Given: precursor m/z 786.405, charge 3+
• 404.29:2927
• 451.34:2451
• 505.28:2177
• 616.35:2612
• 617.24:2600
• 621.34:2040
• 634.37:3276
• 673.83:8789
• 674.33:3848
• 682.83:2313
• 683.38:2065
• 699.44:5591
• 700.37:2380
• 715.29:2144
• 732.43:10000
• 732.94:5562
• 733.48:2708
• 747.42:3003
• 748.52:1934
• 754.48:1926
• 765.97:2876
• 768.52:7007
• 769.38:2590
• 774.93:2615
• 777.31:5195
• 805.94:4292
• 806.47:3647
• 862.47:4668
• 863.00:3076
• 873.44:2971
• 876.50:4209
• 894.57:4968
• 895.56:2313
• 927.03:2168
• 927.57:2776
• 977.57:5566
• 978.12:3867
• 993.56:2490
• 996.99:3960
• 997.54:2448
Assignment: (+304.21)-LQEGC(+57.02)EETLVFIETGTAR
Reliability: highly likely
Other candidates: none close
Modified residues: a TMTpro tag on the N-terminus and carbamidomethylation on C5
Chemical formula: C95[13C]7H166N24[15N]2O35S
Calculated monoisotopic mass: 2356.1905 Da
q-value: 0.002
Protein: LY6/PLAUR domain containing 4 (LYPD4, F6YWP4)
Taxon: Macaca mulatta
Annotation:
m/z 404.29: y4
m/z 505.28: y5
m/z 616.35: y6-H2O
m/z 634.37: y6
m/z 673.83: b9-H2O++
m/z 682.83: b9++
m/z 732.43: b4 or b10++
m/z 747.42: y7
m/z 805.94: b11++
m/z 862.47: b12++
m/z 894.57: y8
m/z 895.56: y8 13C
m/z 927.03: b13++
m/z 977.57: b14++
m/z 993.56: y9

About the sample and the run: This one is from Macaca mulatta. Conditions of this sample: run type: fraction series; material: seminal fluid; mixed conditions: pre-THC, moderate THC, heavy THC and post-discontinuation samples plus pooled reference. Digestion: trypsin. Spectra were acquired on Orbitrap Fusion. Fragment tolerance: 0.5 m/z.